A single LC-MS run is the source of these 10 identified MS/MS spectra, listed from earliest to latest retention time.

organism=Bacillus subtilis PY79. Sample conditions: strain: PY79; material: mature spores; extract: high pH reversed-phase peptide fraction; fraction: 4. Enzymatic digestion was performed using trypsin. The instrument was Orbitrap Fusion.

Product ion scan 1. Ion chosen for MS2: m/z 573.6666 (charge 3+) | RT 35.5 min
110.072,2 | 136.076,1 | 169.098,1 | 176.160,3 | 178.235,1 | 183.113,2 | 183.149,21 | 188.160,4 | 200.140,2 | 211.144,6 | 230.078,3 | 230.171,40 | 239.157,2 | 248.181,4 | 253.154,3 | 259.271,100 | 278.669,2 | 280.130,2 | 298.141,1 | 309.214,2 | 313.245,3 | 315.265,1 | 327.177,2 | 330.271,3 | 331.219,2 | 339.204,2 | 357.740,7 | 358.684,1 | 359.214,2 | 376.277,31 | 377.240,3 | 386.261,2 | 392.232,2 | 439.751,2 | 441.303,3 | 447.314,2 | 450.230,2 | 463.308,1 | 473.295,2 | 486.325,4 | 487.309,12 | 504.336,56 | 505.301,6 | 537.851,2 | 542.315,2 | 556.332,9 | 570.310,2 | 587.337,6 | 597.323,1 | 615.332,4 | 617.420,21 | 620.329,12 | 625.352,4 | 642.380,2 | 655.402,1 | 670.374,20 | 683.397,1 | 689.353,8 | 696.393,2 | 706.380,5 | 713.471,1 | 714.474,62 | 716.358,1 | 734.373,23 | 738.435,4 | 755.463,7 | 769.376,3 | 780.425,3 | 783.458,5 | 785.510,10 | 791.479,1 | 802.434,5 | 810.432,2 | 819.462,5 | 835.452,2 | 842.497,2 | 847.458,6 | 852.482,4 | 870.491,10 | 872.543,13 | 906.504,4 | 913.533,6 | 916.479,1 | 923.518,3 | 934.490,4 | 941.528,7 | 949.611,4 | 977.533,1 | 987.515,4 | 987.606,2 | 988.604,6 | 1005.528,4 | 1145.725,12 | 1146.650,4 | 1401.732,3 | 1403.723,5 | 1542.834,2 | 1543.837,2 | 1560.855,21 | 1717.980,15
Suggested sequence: M[Oxidation]K[TMT6plex]DNISAPIQK[TMT6plex] (0.99)
Mods: oxidation on M1, a TMT 6/10/11-plex tag on K2 and a TMT 6/10/11-plex tag on K11
Calculated mass: 1717.9802 Da
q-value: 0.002
Source protein: D-alanyl-D-alanine carboxypeptidase DacF (dacF, P38422)
Assigned peaks: y4 at 714.47, y2 at 504.34, whole tag at 230.17, y1 at 376.28, b4 at 734.37, y3 at 617.42, b4-CH4SO at 670.37, y6 at 872.54, b3 at 620.33, y2-NH3 at 487.31, y5 at 785.51, b6-CH4SO at 870.49, b3-CH4SO at 556.33, b7-CH4SO at 941.53, y4²⁺ at 357.74, b5 at 847.46, b2 at 505.30, internal K[TMT6plex]DN at 587.34, a4 at 706.38, a5 at 819.46, b5-CH4SO at 783.46, y2-H2O at 486.33, b6 at 934.49, b7-H2O at 987.52, b7 at 1005.53, b2²⁺ at 253.15, b2-CH4SO at 441.30, internal PIQ at 339.20, y3²⁺ at 309.21, b6-H2O at 916.48, a7 at 977.53, b4-H2O²⁺ at 358.68, b4-H2O at 716.36

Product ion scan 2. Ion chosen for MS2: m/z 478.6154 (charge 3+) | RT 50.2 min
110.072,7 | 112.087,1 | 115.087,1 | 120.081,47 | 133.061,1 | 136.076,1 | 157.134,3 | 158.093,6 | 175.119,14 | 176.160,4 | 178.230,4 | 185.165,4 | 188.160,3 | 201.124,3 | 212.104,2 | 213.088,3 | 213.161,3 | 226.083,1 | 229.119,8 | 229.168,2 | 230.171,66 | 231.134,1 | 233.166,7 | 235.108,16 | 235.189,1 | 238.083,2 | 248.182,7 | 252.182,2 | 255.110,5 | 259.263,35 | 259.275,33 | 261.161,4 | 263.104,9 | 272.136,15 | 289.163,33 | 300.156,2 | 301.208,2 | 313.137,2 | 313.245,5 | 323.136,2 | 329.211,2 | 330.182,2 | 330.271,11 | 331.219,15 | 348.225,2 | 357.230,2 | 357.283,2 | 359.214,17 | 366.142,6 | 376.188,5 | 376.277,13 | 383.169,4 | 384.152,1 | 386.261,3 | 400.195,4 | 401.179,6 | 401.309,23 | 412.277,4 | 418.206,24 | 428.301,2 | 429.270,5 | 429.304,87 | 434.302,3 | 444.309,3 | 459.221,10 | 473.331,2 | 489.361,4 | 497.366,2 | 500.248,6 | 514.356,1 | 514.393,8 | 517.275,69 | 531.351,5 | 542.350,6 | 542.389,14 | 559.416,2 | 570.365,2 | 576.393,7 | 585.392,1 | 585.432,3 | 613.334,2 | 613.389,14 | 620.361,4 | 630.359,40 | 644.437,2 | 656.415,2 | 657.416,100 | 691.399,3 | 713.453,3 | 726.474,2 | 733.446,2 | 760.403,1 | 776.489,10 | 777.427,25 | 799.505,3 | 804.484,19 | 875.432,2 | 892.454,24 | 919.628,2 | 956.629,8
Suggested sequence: K[TMT6plex]AIDFLVENR (0.85); [TMT6plex]-KAIDFLVENR (0.10)
The doubt is over which residue is modified.
Mods: a TMT 6/10/11-plex tag on K1
Calculated mass: 1432.8241 Da
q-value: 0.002
Source protein: Trigger factor (tig, P80698)
Assigned peaks (first sequence): b4 at 657.42, b2 at 429.30, y4 at 517.28, whole tag at 230.17, imm F at 120.08, y5 at 630.36, y2 at 289.16, y6 at 777.43, y3 at 418.21, y7 at 892.45, a2 at 401.31, b5 at 804.48, internal DF-CO at 235.11, y2-NH3 at 272.14, y1 at 175.12, b3 at 542.39, a1 at 330.27, a5 at 776.49, internal DF at 263.10, internal ID at 229.12, a3 at 514.39, internal FL-CO at 233.17, y4-NH3 at 500.25, y3-NH3 at 401.18, y1-NH3 at 158.09, internal IDF at 376.19, internal FL at 261.16, internal LV-CO at 185.17, y3-H2O at 400.20, b2-NH3 at 412.28, internal ID-CO at 201.12, internal LV at 213.16, y5-NH3 at 613.33, b4²⁺ at 329.21, y7-NH3 at 875.43, internal AID at 300.16, y6-NH3 at 760.40, imm R-NH3 at 112.09

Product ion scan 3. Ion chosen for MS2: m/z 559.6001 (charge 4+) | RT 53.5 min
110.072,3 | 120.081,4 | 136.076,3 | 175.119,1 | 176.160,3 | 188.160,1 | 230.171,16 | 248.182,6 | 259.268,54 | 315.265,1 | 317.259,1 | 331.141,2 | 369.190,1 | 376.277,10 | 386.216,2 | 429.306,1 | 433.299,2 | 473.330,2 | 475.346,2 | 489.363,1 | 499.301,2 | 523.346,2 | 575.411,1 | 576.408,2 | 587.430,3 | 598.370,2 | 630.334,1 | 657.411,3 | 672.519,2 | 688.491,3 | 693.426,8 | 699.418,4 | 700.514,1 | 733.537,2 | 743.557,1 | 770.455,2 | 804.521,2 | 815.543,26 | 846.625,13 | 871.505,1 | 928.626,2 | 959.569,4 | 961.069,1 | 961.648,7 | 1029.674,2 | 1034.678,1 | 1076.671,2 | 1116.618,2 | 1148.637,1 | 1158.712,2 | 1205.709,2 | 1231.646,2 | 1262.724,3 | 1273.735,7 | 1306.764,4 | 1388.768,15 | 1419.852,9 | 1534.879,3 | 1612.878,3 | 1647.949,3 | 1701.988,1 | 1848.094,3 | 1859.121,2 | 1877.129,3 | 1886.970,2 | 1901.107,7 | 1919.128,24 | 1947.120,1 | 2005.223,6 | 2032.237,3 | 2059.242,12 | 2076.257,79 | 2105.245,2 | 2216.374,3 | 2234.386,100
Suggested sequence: [TMT6plex]-K[TMT6plex]LDLTEDDIK[TMT6plex]K[TMT6plex] with an M+1 precursor (0.99)
Mods: a TMT 6/10/11-plex tag on the N-terminus, a TMT 6/10/11-plex tag on K1, a TMT 6/10/11-plex tag on K10 and a TMT 6/10/11-plex tag on K11
Calculated mass: 2233.3705 Da
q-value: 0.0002
Source protein: Penicillin-binding protein 3 (pbpC, P42971)
Assigned peaks: precursor at 2234.39, b3 at 815.54, whole tag at 230.17, b8 at 1388.77, y3 at 846.63, y1 at 376.28, y8 at 1419.85, b7 at 1273.74, y4 at 961.65, y7 at 1306.76, b1 at 587.43, y9 at 1534.88, y10 at 1647.95, b5 at 1029.67, y5 at 1076.67, b6 at 1158.71, y6 at 1205.71, b10 at 1859.12, b4 at 928.63, a2 at 672.52, y2 at 733.54, b2 at 700.51

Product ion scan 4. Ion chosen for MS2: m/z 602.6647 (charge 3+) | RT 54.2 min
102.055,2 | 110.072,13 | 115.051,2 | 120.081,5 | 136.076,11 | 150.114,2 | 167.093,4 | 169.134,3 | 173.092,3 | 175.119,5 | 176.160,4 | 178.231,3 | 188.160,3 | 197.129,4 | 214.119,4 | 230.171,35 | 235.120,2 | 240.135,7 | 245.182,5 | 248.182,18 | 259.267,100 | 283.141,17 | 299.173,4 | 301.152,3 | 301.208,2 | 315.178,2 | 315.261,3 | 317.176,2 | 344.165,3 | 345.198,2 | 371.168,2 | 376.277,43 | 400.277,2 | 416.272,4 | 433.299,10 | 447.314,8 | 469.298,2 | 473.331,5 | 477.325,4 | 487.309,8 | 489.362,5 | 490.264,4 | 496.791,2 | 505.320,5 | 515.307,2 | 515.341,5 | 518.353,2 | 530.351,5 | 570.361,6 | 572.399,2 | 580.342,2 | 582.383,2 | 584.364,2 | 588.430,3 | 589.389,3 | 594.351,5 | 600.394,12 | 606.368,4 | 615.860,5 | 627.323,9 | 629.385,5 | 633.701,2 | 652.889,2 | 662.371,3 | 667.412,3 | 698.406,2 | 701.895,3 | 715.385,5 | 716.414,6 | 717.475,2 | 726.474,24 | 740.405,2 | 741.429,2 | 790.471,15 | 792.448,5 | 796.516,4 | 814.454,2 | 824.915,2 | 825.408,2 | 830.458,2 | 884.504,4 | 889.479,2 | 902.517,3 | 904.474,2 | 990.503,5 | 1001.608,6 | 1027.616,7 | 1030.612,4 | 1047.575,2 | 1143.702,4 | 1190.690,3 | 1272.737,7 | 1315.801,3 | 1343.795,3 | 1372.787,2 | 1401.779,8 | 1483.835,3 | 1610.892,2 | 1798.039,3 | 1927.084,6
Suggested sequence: [TMT6plex]-SVVNSVSYIHSLDR with an M+1 precursor (0.90)
Mods: a TMT 6/10/11-plex tag on the N-terminus
Calculated mass: 1803.9682 Da
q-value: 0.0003
Source protein: Pyridoxal phosphate homeostasis protein (ylmE, O31727)
Assigned peaks: whole tag at 230.17, imm H at 110.07, imm Y at 136.08, y5 at 627.32, b5 at 716.41, b4 at 629.39, y8 at 990.50, b3 at 515.34, y1 at 175.12, b2 at 416.27, b7-H2O at 884.50, y4 at 490.26, b7 at 902.52, b5-H2O at 698.41, b8-H2O at 1047.58, y6 at 740.41

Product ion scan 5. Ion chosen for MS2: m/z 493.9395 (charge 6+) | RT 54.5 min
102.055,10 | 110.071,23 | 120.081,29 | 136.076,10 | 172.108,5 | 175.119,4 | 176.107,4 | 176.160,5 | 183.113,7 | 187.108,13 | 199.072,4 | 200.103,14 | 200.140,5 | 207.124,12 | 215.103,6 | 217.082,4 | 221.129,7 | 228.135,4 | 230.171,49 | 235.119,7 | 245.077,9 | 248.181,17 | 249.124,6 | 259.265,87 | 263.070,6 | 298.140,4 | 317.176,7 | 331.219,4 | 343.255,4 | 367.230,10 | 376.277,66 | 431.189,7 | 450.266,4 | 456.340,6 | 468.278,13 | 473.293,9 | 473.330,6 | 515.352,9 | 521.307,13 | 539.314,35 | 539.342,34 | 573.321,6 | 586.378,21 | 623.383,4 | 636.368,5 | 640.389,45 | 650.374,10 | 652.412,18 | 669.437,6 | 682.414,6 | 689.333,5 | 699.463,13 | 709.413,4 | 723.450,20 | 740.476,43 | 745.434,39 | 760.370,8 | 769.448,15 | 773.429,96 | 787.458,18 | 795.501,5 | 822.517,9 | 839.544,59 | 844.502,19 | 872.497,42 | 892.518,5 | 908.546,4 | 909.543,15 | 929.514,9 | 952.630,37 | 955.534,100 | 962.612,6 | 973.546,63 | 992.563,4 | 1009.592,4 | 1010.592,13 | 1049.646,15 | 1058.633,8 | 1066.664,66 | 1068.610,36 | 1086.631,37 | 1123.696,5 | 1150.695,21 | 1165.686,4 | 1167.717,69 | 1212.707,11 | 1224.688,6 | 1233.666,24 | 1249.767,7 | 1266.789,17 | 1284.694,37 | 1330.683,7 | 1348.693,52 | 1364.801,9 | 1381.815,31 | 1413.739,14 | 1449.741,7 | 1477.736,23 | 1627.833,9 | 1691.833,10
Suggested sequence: [TMT6plex]-HTAPHVTLM[Oxidation]DEVDVTNLVAHRK[TMT6plex] with an M+1 precursor (0.99)
Mods: a TMT 6/10/11-plex tag on the N-terminus, oxidation on M9 and a TMT 6/10/11-plex tag on K22
Calculated mass: 2956.5959 Da
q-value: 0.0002
Source protein: Dihydrolipoyllysine-residue acetyltransferase component of pyruvate dehydrogenase complex (pdhC, P21883)
Assigned peaks: b7-H2O at 955.53, b5 at 773.43, y8 at 1167.72, y1 at 376.28, y7 at 1066.66, b7 at 973.55, y5 at 839.54, b10 at 1348.69, whole tag at 230.17, y4 at 740.48, b6 at 872.50, a5 at 745.43, y6 at 952.63, b8 at 1086.63, b10-CH4SO at 1284.69, b8-H2O at 1068.61, b3 at 539.31, y10 at 1381.82, b9 at 1233.67, b11 at 1477.74, imm H at 110.07, y8-NH3 at 1150.70, y4-NH3 at 723.45, a6 at 844.50, y3-NH3 at 652.41, y9 at 1266.79, y7-NH3 at 1049.65, b11-CH4SO at 1413.74, b2 at 468.28, b3-H2O at 521.31, internal VD-CO at 187.11, internal PH-CO at 207.12, b13 at 1691.83, imm E at 102.06, b1 at 367.23, internal DE at 245.08, y5-NH3 at 822.52, y10-NH3 at 1364.80, b13-CH4SO at 1627.83, y2-NH3 at 515.35, a8 at 1058.63, internal PH at 235.12, a11 at 1449.74, b10-H2O at 1330.68, y9-NH3 at 1249.77, y3 at 669.44, internal VD at 215.10, internal M[Oxidation]D at 263.07, internal NL-CO at 200.14, b4 at 636.37, internal NL at 228.14, b2-H2O at 450.27, internal DE-CO at 217.08

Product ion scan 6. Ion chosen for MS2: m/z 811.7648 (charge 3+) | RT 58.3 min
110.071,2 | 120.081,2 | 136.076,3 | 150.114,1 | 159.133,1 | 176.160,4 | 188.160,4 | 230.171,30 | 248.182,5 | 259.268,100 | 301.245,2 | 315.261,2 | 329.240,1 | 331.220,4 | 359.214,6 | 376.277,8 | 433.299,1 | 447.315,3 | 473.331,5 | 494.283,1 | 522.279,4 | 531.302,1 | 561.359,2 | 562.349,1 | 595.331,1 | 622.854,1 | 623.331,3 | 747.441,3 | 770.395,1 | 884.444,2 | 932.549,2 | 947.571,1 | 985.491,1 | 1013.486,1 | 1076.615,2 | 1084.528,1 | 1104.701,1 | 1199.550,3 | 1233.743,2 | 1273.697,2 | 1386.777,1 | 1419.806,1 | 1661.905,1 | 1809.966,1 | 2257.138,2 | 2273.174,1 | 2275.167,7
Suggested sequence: [TMT6plex]-EYTFNEADEK[TMT6plex]WNAK[TMT6plex] with an M+1 precursor (0.99)
Mods: a TMT 6/10/11-plex tag on the N-terminus, a TMT 6/10/11-plex tag on K10 and a TMT 6/10/11-plex tag on K14
Calculated mass: 2431.2628 Da
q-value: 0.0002
Source protein: UPF0754 membrane protein YheB (yheB, O07543)
Assigned peaks: whole tag at 230.17, y1 at 376.28, b1 at 359.21, a1 at 331.22, b2 at 522.28, b8 at 1199.55, imm Y at 136.08, y4 at 747.44, b3 at 623.33, y2 at 447.32, y6 at 1233.74, y3 at 561.36, b5 at 884.44, imm F at 120.08, y5 at 1104.70, b4 at 770.40, y11 at 1809.97, b6 at 1013.49, a6 at 985.49, b7 at 1084.53, a2 at 494.28, y8 at 1419.81, a3 at 595.33

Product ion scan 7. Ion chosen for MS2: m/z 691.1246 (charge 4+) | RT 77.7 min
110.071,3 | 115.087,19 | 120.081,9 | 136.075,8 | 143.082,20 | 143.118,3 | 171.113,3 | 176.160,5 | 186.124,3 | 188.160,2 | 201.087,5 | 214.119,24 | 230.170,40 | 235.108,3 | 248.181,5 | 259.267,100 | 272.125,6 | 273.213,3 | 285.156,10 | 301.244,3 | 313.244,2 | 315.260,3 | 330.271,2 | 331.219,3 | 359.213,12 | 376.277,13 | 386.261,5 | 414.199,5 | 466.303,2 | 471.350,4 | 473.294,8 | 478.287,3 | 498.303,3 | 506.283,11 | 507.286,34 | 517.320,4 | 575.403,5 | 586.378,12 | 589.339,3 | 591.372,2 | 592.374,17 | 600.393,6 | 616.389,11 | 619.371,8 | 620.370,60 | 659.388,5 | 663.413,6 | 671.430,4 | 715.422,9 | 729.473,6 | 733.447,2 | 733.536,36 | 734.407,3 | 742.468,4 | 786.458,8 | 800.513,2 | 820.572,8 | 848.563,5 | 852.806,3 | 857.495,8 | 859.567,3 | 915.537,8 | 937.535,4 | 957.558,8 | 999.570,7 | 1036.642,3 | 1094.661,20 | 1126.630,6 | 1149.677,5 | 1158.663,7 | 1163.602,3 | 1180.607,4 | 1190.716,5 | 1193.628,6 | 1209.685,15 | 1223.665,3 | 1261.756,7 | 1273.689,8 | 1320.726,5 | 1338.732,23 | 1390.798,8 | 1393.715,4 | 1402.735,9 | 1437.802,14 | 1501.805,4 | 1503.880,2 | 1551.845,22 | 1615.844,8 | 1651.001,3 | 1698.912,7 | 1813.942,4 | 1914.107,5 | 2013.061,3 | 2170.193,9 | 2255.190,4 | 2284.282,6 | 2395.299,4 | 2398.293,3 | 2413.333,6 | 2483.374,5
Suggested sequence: [TMT6plex]-LSSVLADYDIEAAM[Oxidation]TDSK[TMT6plex]K[TMT6plex] with an M+1 precursor (0.90)
Mods: a TMT 6/10/11-plex tag on the N-terminus, oxidation on M14, a TMT 6/10/11-plex tag on K18 and a TMT 6/10/11-plex tag on K19
Calculated mass: 2759.4871 Da
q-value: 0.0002
Source protein: Transcription-repair-coupling factor (mfd, P37474)
Assigned peaks: whole tag at 230.17, y2 at 733.54, y1 at 376.28, b4 at 616.39, y9-CH4SO at 1390.80, b7 at 915.54, imm Y at 136.08, y3 at 820.57, y8-CH4SO at 1261.76, b9 at 1193.63, b5 at 729.47, y7-CH4SO at 1190.72, b3 at 517.32, y5 at 1036.64, a1 at 315.26, b6 at 800.51, y10-CH4SO at 1503.88

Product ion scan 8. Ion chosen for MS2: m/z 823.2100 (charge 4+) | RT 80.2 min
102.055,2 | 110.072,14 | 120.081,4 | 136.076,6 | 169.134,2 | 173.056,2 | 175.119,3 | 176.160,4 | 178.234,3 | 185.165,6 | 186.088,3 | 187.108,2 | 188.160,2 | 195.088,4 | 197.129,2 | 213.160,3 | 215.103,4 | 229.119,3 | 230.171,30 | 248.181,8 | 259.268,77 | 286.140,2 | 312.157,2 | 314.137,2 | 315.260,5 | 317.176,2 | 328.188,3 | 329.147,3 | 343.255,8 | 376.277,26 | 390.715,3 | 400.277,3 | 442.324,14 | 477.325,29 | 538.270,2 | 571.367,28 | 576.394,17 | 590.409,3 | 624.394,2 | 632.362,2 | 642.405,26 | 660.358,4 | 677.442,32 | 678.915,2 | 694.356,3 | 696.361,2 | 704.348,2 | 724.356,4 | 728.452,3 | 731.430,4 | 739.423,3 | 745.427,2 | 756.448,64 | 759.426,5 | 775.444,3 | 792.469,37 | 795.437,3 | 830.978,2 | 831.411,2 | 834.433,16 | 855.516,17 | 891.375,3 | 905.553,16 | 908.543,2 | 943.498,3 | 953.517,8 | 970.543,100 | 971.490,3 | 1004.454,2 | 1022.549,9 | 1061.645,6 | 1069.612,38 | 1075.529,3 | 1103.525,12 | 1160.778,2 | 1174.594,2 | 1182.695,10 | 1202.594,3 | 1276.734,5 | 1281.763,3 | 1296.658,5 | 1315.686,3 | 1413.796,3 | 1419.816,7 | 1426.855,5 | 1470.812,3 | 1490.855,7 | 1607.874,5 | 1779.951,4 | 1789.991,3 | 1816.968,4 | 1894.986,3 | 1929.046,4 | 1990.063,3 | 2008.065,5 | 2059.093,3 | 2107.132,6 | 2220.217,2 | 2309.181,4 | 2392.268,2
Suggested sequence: [TMT6plex]-LVEANVDVIVIDTAHGHSQGVLN[Deamidated]TVTK[TMT6plex] with an M+1 precursor (0.90)
Mods: a TMT 6/10/11-plex tag on the N-terminus, deamidation on N23 and a TMT 6/10/11-plex tag on K27
Calculated mass: 3287.8131 Da
Source protein: Inosine-5'-monophosphate dehydrogenase (guaB, P21879)
Assigned peaks: b7 at 970.54, b5 at 756.45, b8 at 1069.61, y5 at 792.47, y4 at 677.44, whole tag at 230.17, y2 at 477.33, b3 at 571.37, b4 at 642.41, y1 at 376.28, b6 at 855.52, y3 at 576.39, y6 at 905.55, b2 at 442.32, imm H at 110.07, b9 at 1182.70, b1 at 343.26, b7-NH3 at 953.52, y18 at 2107.13, y8 at 1061.65, internal VI-CO at 185.17, y10 at 1276.73, a1 at 315.26, y17 at 2008.07, y13 at 1607.87, internal VD at 215.10, internal HG at 195.09, y15 at 1779.95, b5-NH3 at 739.42, internal VI at 213.16, a5 at 728.45, y16 at 1894.99, b10 at 1281.76, y12 at 1470.81, y17-H2O at 1990.06, internal NVD at 329.15, b21³⁺ at 795.44, y5-NH3 at 775.44, internal DVI at 328.19, y11 at 1413.80, internal AN at 186.09, internal VE at 229.12, y19 at 2220.22, b4-H2O at 624.39, internal VD-CO at 187.11, imm E at 102.06

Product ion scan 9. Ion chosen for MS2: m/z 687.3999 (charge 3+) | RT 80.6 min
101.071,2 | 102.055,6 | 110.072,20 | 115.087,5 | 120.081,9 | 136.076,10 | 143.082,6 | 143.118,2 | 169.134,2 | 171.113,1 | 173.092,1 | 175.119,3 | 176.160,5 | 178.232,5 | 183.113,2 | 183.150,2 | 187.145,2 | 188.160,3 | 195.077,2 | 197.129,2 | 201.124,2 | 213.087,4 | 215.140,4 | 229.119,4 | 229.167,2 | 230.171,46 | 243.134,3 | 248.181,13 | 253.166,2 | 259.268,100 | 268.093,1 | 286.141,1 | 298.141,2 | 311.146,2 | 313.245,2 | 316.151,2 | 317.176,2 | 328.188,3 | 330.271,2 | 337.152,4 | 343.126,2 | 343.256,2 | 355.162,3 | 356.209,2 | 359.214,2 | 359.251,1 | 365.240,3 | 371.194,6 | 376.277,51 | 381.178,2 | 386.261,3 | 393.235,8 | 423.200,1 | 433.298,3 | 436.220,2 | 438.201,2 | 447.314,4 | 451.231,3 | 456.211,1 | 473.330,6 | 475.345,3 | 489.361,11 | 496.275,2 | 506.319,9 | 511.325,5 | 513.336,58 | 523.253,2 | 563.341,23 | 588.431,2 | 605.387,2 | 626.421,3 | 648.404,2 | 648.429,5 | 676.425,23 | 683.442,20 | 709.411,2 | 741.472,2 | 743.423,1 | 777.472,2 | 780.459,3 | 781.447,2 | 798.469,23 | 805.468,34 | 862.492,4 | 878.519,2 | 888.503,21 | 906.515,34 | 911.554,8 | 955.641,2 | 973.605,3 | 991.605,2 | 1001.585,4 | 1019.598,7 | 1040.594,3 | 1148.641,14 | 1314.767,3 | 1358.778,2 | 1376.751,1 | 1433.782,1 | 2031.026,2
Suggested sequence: [TMT6plex]-YLGIETLEIN[Deamidated]GIHK[TMT6plex] with an M+1 precursor (0.90)
Mods: a TMT 6/10/11-plex tag on the N-terminus, deamidation on N10 and a TMT 6/10/11-plex tag on K14
Calculated mass: 2058.1767 Da
Source protein: Transcription-repair-coupling factor (mfd, P37474)
Assigned peaks: y2 at 513.34, y1 at 376.28, whole tag at 230.17, b6 at 906.52, b5 at 805.47, b3 at 563.34, y5 at 798.47, b4 at 676.43, b6-H2O at 888.50, imm H at 110.07, y4 at 683.44, b8 at 1148.64, imm Y at 136.08, b2 at 506.32, y6 at 911.55, b1 at 393.24, b7 at 1019.60, imm E at 102.06, a4 at 648.43, internal TL at 215.14, b7-H2O at 1001.59, internal IN[Deamidated] at 229.12, y7 at 1040.59, internal IE at 243.13, y3 at 626.42, a1 at 365.24, a5 at 777.47, internal TL-CO at 187.15, internal IN[Deamidated]-CO at 201.12, internal LG-CO at 143.12, a6 at 878.52, a7 at 991.61, internal TL-H2O at 197.13, y5-NH3 at 781.45, b10 at 1376.75, internal N[Deamidated]GIH at 423.20, internal LG at 171.11, y1-NH3 at 359.25, b11 at 1433.78, internal IN[Deamidated]G at 286.14

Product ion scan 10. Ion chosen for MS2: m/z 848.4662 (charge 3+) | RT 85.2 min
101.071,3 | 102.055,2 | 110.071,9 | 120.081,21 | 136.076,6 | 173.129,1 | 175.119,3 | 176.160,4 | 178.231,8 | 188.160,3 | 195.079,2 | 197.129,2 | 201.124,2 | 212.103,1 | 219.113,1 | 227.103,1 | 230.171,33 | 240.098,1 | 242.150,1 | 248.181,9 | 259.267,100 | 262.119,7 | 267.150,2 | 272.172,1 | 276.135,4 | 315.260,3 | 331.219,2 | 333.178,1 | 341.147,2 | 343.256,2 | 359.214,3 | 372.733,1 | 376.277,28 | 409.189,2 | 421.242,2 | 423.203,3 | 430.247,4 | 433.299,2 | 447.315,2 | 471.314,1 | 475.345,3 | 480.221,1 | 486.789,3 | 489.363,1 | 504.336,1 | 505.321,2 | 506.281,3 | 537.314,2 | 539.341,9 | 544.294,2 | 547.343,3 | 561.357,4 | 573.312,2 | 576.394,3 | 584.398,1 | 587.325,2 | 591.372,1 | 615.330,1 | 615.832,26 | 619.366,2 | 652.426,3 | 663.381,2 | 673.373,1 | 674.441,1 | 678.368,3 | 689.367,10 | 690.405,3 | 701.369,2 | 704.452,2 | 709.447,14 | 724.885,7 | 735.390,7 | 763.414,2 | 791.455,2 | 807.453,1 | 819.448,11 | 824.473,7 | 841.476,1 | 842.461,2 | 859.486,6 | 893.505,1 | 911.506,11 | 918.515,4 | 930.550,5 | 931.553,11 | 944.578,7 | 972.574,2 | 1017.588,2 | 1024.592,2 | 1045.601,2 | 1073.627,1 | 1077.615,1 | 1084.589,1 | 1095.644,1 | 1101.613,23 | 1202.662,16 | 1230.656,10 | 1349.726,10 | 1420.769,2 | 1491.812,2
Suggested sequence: [TMT6plex]-RGESLSIEEFAALSN[Deamidated]GLYK[TMT6plex] (0.99)
Mods: a TMT 6/10/11-plex tag on the N-terminus, deamidation on N15 and a TMT 6/10/11-plex tag on K19
Calculated mass: 2542.3685 Da
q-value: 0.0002
Source protein: Ribosomal RNA small subunit methyltransferase A (rsmA, P37468)
Assigned peaks: whole tag at 230.17, y1 at 376.28, b9²⁺ at 615.83, b8 at 1101.61, imm F at 120.08, a9 at 1202.66, y4 at 709.45, y6 at 911.51, b9 at 1230.66, b10²⁺ at 689.37, y2 at 539.34, b11²⁺ at 724.89, y5 at 824.47, a7 at 944.58, imm Y at 136.08, b6 at 859.49, b6²⁺ at 430.25, b7²⁺ at 486.79, y3 at 652.43, y7 at 1024.59, b6-H2O²⁺ at 421.24, precursor-H2O³⁺ at 842.46, imm E at 102.06, b7 at 972.57, b6-H2O at 841.48, b8-NH3 at 1084.59, y5-NH3 at 807.45, y8-H2O at 1077.62